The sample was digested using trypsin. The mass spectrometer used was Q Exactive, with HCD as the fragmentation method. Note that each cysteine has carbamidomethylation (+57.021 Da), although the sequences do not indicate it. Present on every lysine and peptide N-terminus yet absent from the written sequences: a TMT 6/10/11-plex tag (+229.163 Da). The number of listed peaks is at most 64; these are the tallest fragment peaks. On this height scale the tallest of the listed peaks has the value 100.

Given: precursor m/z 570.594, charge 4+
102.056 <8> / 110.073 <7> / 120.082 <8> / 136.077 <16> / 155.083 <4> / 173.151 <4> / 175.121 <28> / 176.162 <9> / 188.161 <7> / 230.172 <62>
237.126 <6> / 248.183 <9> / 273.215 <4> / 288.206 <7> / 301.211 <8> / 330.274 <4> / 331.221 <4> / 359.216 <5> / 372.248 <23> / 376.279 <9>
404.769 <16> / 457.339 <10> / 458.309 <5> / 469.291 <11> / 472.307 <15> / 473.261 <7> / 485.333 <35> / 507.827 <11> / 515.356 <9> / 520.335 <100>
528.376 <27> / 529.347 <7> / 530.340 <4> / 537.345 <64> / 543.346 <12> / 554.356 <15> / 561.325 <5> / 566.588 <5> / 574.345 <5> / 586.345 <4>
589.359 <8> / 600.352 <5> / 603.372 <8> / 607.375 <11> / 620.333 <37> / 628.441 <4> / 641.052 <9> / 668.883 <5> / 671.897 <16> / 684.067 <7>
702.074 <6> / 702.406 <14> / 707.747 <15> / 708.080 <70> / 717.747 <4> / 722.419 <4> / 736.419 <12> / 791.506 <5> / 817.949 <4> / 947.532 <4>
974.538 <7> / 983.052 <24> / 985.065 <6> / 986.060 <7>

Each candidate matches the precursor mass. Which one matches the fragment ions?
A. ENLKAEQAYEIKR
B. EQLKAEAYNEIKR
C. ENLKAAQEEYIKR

ENLKAAQEEYIKR, listed as C. Match counts for b and y ions: 12 for A, 6 for B and 15 for C.

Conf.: 99%
Annotation:
ion	m/z
imm. E	102.056
imm. Y	136.077
y(1)	175.121
cleaved tag	230.172
a(1)	331.221
b(1)	359.216
y(4)²⁺	404.769
y(5)²⁺	469.291
b(4)²⁺	472.307
b(2)	473.261
b(5)²⁺	507.827
y(2)-NH3	515.356
b(6)²⁺	543.346
b(3)	586.345
b(7)²⁺	607.375
y(3)-NH3	628.441
y(12)³⁺	641.052
y(9)²⁺	668.883
b(8)²⁺	671.897
b(9)²⁺	736.419
y(4)-NH3	791.506
b(10)²⁺	817.949